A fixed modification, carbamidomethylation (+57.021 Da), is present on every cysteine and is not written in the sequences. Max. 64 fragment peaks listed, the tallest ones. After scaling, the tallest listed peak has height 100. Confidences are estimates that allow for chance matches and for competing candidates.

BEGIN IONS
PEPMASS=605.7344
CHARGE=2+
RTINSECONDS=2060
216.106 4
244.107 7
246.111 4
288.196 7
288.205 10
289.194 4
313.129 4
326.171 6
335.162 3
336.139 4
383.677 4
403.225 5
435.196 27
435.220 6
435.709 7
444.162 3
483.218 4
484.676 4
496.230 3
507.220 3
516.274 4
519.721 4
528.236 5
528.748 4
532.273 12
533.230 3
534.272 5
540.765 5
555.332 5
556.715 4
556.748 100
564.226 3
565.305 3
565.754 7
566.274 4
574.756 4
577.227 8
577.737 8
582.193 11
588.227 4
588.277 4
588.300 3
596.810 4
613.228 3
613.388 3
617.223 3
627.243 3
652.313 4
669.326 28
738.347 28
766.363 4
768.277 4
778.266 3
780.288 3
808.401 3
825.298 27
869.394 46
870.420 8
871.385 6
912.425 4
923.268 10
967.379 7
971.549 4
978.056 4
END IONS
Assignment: GWMS(+79.97)HEDLR
Probability correct: 99%
PTMs: phosphorylation on S4 | Calculated mass: 1209.4638 Da | Intensity explained: 61% | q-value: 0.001 | Taxon: Homo sapiens | Measured neutral mass: 1209.454 Da | Cleavage: one end was not made by the enzyme | Order not shown by the fragments: M3-S4, L8-R9
Fragment assignments: 244.107 b2, 288.205 y2, 403.225 y3, 435.196 y7-H3PO4 2+, 444.162 b4-H3PO4, 528.236 y8-H3PO4 2+, 532.273 y4, 556.748 precursor-H3PO4 2+, 577.227 y8 2+, 652.313 y5-NH3, 669.326 y5, 738.347 y6-H3PO4, 825.298 b7-H3PO4, 869.394 y7-H3PO4, 923.268 b7, 967.379 y7

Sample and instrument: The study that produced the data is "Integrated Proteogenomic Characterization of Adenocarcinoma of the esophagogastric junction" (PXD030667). Sample source (organism): Homo sapiens. Proteins were cut into peptides with trypsin. Tandem mass spectra were obtained on autoflex.